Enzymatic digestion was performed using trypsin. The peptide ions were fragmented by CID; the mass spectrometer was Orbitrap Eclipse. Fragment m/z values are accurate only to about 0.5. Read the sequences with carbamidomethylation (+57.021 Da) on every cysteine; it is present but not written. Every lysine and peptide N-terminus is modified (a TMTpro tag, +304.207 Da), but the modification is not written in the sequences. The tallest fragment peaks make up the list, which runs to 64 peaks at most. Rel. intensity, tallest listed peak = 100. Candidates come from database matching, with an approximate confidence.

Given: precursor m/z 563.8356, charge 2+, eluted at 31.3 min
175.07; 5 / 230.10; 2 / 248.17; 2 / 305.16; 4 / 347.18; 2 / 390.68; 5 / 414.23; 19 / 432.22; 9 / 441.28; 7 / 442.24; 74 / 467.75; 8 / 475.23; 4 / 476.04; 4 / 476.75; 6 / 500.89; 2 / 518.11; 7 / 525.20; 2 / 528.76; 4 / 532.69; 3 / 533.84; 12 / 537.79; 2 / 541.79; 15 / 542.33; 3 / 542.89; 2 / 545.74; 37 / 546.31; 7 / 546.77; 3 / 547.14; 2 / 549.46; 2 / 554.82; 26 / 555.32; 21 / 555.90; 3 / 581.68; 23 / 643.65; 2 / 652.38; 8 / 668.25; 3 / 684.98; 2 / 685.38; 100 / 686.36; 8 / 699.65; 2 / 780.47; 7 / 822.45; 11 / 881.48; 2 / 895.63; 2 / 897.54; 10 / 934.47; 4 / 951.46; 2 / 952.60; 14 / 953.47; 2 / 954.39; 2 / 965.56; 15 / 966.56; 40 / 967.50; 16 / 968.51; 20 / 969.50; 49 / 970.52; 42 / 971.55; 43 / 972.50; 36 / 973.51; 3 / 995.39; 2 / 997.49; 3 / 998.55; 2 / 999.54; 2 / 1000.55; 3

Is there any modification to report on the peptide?
No.

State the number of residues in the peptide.
7 residues in total.

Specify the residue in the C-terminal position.
The residue is arginine (R).

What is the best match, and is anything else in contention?
HPLQTAR
Match confidence: 0.98

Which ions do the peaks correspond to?
| m/z | ion |
|---|---|
| 685.38 | y6 |
| 442.24 | b1 |
| 554.82 | prec-18(2+) |
| 414.23 | a1 |
| 952.60 | b6 |
| 652.38 | b3 |
| 686.36 | y6+i |
| 780.47 | b4 |
| 175.07 | y1 |
| 475.23 | y4 |
| 934.47 | b6-18 |
| 668.25 | y6-17 |
| 347.18 | y3 |
| 953.47 | b6+i |
| 881.48 | b5 |

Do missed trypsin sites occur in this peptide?
The peptide contains none.